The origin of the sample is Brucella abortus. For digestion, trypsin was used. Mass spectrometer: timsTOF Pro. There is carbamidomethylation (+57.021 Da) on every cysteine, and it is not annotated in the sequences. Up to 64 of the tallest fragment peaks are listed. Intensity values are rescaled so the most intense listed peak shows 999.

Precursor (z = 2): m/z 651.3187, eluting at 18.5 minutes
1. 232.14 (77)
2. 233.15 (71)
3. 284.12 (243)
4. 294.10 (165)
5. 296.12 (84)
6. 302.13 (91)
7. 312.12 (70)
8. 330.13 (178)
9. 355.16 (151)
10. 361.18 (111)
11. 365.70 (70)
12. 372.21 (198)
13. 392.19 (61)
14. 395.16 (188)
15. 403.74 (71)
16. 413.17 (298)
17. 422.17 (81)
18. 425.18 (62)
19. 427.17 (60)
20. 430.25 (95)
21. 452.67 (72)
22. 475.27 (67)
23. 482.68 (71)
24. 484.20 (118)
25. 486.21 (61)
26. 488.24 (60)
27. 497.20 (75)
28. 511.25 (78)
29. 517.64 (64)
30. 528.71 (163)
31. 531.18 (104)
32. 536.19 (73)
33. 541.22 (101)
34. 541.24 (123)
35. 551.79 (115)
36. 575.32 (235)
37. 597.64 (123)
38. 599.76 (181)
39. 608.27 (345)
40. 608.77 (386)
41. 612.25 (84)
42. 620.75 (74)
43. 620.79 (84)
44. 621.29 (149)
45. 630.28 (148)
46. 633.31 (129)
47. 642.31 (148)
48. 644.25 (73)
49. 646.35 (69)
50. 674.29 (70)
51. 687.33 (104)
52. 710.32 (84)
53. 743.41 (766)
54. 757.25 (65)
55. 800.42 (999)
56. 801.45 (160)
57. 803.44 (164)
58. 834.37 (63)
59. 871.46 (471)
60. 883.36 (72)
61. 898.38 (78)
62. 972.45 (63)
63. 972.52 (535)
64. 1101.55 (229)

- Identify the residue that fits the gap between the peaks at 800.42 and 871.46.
  For a gap of 71.04, the match is alanine (A), with residue mass 71.04.

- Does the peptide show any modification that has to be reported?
  No, there is none to report.

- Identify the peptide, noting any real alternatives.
  - EAETAGPATLEGR	confident, 99%

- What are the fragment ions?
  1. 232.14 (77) y2
2. 233.15 (71) ?
3. 284.12 (243) ?
4. 294.10 (165) ?
5. 296.12 (84) ?
6. 302.13 (91) a3
7. 312.12 (70) b3-18
8. 330.13 (178) b3
9. 355.16 (151) ?
10. 361.18 (111) y3
11. 365.70 (70) ?
12. 372.21 (198) y7(2+)
13. 392.19 (61) ?
14. 395.16 (188) ?
15. 403.74 (71) ?
16. 413.17 (298) b4-18
17. 422.17 (81) ?
18. 425.18 (62) ?
19. 427.17 (60) ?
20. 430.25 (95) ?
21. 452.67 (72) ?
22. 475.27 (67) ?
23. 482.68 (71) ?
24. 484.20 (118) b5-18
25. 486.21 (61) ?
26. 488.24 (60) ?
27. 497.20 (75) ?
28. 511.25 (78) ?
29. 517.64 (64) ?
30. 528.71 (163) ?
31. 531.18 (104) ?
32. 536.19 (73) ?
33. 541.22 (101) b6-18
34. 541.24 (123) ?
35. 551.79 (115) ?
36. 575.32 (235) y5
37. 597.64 (123) ?
38. 599.76 (181) ?
39. 608.27 (345) ?
40. 608.77 (386) ?
41. 612.25 (84) ?
42. 620.75 (74) ?
43. 620.79 (84) ?
44. 621.29 (149) ?
45. 630.28 (148) ?
46. 633.31 (129) ?
47. 642.31 (148) precursor-18(2+)
48. 644.25 (73) ?
49. 646.35 (69) y6
50. 674.29 (70) ?
51. 687.33 (104) ?
52. 710.32 (84) ?
53. 743.41 (766) y7
54. 757.25 (65) ?
55. 800.42 (999) y8
56. 801.45 (160) ?
57. 803.44 (164) ?
58. 834.37 (63) ?
59. 871.46 (471) y9
60. 883.36 (72) ?
61. 898.38 (78) ?
62. 972.45 (63) ?
63. 972.52 (535) y10
64. 1101.55 (229) y11

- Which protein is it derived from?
  Ribonuclease R (rnr, Q578A4), residues 273 to 285.

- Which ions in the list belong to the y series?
  y2, y3, y5, y6, y7, y8, y9, y10 and y11.

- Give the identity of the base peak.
  For m/z 800.42, the assignment is y8: the last 8 residues (GPATLEGR), charge 1+.

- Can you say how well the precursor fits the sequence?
  Calculated m/z 651.3202 implies an error of -2.4 ppm.